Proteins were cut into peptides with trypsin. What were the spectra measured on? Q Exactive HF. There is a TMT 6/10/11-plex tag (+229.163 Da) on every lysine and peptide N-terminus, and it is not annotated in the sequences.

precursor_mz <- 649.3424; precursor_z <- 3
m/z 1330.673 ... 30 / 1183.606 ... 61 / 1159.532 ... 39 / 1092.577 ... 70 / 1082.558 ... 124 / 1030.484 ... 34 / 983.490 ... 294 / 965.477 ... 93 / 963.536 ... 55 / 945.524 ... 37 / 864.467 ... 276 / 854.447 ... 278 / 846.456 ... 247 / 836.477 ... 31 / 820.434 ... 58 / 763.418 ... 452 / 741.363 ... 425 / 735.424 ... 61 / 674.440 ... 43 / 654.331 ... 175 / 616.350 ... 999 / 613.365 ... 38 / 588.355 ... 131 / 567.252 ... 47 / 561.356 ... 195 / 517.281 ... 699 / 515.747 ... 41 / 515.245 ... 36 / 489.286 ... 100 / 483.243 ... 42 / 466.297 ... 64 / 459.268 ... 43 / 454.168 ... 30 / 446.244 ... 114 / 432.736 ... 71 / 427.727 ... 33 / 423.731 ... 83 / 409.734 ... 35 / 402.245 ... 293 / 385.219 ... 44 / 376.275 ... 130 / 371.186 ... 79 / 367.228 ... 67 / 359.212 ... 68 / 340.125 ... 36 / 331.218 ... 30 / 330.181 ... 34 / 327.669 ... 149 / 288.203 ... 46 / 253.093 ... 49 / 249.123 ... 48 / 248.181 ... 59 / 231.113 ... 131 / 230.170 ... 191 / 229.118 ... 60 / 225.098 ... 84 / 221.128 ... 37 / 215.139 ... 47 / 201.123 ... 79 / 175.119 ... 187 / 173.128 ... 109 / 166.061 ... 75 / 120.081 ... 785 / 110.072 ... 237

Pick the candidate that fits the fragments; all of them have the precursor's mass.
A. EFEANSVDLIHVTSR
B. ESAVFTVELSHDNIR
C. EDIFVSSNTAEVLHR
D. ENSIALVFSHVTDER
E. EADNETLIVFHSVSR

B, that is, ESAVFTVELSHDNIR. Matched b and y fragment ions: 2 for A, 21 for B, 2 for C, 2 for D and 2 for E.

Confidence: confident, 99%
Peak labels: 616.350 -> b4; 120.081 -> F immonium; 517.281 -> b3; 763.418 -> b5; 741.363 -> y6; 983.490 -> y8; 402.245 -> y3; 854.447 -> y7; 864.467 -> b6; 846.456 -> b6-H2O; 110.072 -> H immonium; 230.170 -> tag ion; 175.119 -> y1; 654.331 -> y5; 327.669 -> y5²⁺; 231.113 -> internal FT-H2O; 588.355 -> a4; 1082.558 -> y9; 446.244 -> b2; 173.128 -> internal TV-CO; 489.286 -> a3; 965.477 -> y8-H2O; 225.098 -> internal SH; 201.123 -> internal TV; 371.186 -> y6²⁺; 1092.577 -> b8; 359.212 -> b1; 735.424 -> a5; 1183.606 -> y10; 229.118 -> internal VE; 963.536 -> b7; 253.093 -> internal HD; 249.123 -> internal FT; 288.203 -> y2; 385.219 -> y3-NH3; 483.243 -> y8-H2O²⁺; 945.524 -> b7-H2O; 221.128 -> internal FT-CO; 340.125 -> internal SHD; 427.727 -> y7²⁺; 836.477 -> a6; 331.218 -> a1; 454.168 -> internal SHDN; 1330.673 -> y11